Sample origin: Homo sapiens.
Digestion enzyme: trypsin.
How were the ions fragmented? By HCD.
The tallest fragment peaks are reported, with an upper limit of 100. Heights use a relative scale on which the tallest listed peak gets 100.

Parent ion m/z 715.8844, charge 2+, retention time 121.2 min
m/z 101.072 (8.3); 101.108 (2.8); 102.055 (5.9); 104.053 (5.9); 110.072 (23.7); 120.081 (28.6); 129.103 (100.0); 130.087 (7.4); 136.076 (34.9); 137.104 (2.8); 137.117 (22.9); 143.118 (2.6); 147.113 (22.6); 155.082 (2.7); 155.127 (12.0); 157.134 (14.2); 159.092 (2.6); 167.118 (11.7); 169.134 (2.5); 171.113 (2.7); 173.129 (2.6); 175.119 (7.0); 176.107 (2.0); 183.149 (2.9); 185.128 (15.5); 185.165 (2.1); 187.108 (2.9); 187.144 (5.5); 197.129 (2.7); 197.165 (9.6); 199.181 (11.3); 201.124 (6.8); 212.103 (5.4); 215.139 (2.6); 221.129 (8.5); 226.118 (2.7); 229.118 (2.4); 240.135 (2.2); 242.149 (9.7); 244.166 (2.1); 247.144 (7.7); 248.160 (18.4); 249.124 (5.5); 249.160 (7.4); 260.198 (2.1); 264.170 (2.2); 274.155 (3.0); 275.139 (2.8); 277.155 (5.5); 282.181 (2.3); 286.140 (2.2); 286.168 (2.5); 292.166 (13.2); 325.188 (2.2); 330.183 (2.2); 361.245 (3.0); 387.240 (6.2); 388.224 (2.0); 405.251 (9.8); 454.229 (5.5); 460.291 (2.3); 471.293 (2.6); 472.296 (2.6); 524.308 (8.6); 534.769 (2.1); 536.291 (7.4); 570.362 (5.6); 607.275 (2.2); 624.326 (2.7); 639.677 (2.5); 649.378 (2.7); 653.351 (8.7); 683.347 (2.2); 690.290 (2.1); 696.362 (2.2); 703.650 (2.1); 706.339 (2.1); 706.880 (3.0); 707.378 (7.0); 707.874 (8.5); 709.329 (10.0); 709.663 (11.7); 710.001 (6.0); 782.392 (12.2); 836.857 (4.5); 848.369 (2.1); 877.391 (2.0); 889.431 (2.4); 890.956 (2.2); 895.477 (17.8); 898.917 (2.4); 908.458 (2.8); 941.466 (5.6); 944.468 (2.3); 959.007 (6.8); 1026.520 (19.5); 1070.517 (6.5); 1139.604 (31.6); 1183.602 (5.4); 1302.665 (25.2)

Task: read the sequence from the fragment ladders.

The neutral mass of the precursor (m/z 715.8844, 2+) is 1429.754 Da.

y series, C-terminal residue first, counted from water plus a proton (19.018):
y1 147.113: +128.095 = K
y2 248.160: +101.047 = T
y3 361.245: +113.085 = L/I
y4 524.308: +163.063 = Y
y5 653.351: +129.043 = E
y6 782.392: +129.041 = E
y7 895.477: +113.085 = L/I
y8 1026.520: +131.043 = M
y9 1139.604: +113.084 = L/I
y10 1302.665: +163.061 = Y
Intact peptide (MH+) less the final y ion: 128.10 = K

For the b series, read from the N-terminus and start from a proton (1.007):
b2 292.166: +291.159 = perhaps K + Y (order unknown)
b3 405.251: +113.085 = L/I
b4 536.291: +131.040 = M
b5 649.378: +113.087 = L/I
b? 1070.517: +421.139 = residues left unassigned
b? 1183.602: +113.085 = L/I
Going from the last b ion to the whole peptide (MH+ minus water): 229.15 = perhaps K + T (order unknown)

The peptide matched here is KYLMIEEYLTK; its mass is calculated as 1429.753 Da. Note that the steps do not separate L from I.

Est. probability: 99%
Peak labels:
  129.103 y1-18
  136.076 imm. Y
  1139.604 y9
  1302.665 y10
  147.113 y1
  1026.520 y8
  248.160 y2
  895.477 y7
  292.166 b2
  782.392 y6
  405.251 b3
  653.351 y5
  524.308 y4
  707.874 precursor-17(2+) 13C
  536.291 b4
  130.087 y1-17
  707.378 precursor-17(2+)
  1070.517 b8
  387.240 b3-18
  104.053 imm. M
  102.055 imm. E
  454.229 b7(2+)
  1183.602 b9
  706.880 precursor-18(2+)
  274.155 b2-18
  361.245 y3
  101.108 a1
  275.139 b2-17
  649.378 b5
  264.170 a2
  325.188 b5(2+)
  388.224 b3-17